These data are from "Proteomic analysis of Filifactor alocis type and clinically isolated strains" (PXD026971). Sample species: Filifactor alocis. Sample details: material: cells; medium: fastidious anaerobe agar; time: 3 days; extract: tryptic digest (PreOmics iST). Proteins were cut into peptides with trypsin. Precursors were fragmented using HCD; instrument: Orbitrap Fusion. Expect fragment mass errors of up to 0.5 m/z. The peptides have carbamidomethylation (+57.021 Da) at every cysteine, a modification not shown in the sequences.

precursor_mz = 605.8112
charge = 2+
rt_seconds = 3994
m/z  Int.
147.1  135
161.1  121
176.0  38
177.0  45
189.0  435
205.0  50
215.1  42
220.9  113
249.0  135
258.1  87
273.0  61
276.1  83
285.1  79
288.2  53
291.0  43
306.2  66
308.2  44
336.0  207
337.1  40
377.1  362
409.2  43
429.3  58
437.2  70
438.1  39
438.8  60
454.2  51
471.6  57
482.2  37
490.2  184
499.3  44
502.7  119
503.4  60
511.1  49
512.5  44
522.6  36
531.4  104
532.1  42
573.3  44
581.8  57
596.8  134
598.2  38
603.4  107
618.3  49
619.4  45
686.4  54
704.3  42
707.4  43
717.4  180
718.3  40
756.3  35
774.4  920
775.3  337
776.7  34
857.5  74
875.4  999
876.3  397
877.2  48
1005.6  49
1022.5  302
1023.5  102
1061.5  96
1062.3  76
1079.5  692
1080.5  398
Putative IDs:
- MGFTGNLLTEK [0.99]
PTMs: none | Mass error: +1.2 ppm | Protein: 2-oxoglutarate reductase (pdxB, D6GSV7) | Taxon: Filifactor alocis
Peaks accounted for: 147.1 y1, 161.1 a2, 189.0 b2, 258.1 y2-H2O, 276.1 y2, 308.2 a3, 336.0 b3, 377.1 y3, 409.2 a4, 437.2 b4, 490.2 y4, 502.7 y9-H2O++, 531.4 y10-H2O++, 596.8 precursor-H2O++, 603.4 y5, 704.3 b7-NH3, 717.4 y6, 718.3 y6 M+1, 756.3 y7-H2O, 774.4 y7, 775.3 y7 M+1, 857.5 y8-H2O, 875.4 y8, 876.3 y8 M+1, 1022.5 y9, 1023.5 y9 M+1, 1061.5 y10-H2O, 1062.3 y10-H2O M+1, 1079.5 y10, 1080.5 y10 M+1